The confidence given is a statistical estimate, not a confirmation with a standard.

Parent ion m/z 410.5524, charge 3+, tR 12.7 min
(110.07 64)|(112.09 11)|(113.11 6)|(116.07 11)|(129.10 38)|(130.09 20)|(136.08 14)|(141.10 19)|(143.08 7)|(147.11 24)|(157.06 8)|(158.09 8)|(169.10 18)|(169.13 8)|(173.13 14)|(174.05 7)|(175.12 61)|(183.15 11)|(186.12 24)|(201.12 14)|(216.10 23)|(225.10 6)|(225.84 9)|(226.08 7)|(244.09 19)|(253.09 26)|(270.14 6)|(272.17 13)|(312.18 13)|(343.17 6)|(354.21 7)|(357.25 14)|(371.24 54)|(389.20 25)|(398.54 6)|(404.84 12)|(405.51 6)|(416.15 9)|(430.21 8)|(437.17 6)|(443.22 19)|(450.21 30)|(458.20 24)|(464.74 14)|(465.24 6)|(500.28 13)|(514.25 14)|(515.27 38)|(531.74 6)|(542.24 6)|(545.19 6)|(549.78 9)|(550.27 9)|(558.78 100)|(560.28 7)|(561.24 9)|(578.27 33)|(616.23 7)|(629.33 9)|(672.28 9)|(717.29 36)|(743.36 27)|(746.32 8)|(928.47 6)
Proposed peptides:
* ISTK[Carbamidomethyl]NEEPVR: 0.90
Modifications: carbamidomethylation on K4; Calculated monoisotopic mass: 1228.6412 Da; Matched intensity: 37%; Cleavages seen: 7 of 9; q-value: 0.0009; Protein match: SWI/SNF complex subunit SMARCC1 (SMARCC1, Q92922); Observed mass: 1228.635 Da
Ions assigned: 558.78 is y9²⁺, 175.12 is y1, 371.24 is y3, 515.27 is y8²⁺, 743.36 is y6, 186.12 is y3²⁺, 201.12 is b2, 173.13 is a2, 464.74 is y7²⁺, 500.28 is y4, 112.09 is imm. R-NH3, 550.27 is y9-NH3²⁺, 549.78 is y9-H2O²⁺, 430.21 is b7²⁺, 158.09 is y1-NH3, 354.21 is y3-NH3

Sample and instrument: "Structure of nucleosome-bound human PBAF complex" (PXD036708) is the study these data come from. This sample is of Homo sapiens origin. Sample details: strain: Expi293F; material: purified recombinant PBAF complex bound to acetylated nucleosome; treatment: DSS cross-linking with ADP-BeF3. Protease used: trypsin. Mass spectrometer: Q Exactive. Fragmentation method: HCD.